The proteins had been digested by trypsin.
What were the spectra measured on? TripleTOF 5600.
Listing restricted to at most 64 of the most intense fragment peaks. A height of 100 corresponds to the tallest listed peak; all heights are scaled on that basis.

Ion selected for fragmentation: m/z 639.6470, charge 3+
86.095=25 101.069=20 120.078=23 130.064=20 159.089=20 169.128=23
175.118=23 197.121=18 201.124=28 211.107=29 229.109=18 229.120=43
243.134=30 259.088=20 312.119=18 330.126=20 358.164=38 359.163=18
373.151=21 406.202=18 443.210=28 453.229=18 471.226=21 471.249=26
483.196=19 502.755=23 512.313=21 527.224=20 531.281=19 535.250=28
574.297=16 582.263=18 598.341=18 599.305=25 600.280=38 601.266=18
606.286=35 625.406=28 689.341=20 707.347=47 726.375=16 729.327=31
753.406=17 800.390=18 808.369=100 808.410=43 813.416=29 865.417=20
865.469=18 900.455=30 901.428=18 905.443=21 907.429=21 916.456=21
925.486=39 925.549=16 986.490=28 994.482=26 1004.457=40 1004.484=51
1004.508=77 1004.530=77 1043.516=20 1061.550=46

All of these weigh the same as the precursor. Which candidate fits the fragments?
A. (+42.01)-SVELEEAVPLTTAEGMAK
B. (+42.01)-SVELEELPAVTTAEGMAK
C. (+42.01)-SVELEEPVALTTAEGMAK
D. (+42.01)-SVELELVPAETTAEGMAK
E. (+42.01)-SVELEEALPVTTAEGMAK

Option E. Matched b and y fragment ions: 8 for A, 8 for B, 8 for C, 7 for D and 10 for E.

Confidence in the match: very strong
Peak assignments: 1004.508 y10, 707.347 y7, 229.120 b2, 600.280 b5, 358.164 b3, 606.286 y6, 729.327 b6, 211.107 b2-H2O, 535.250 y5, 201.124 a2, 986.490 y10-H2O, 443.210 int. LEEA, 471.249 b4, 86.095 immonium L/I, 599.305 int. PVTTAE, 502.755 y10++, 689.341 y7-H2O, 453.229 b4-H2O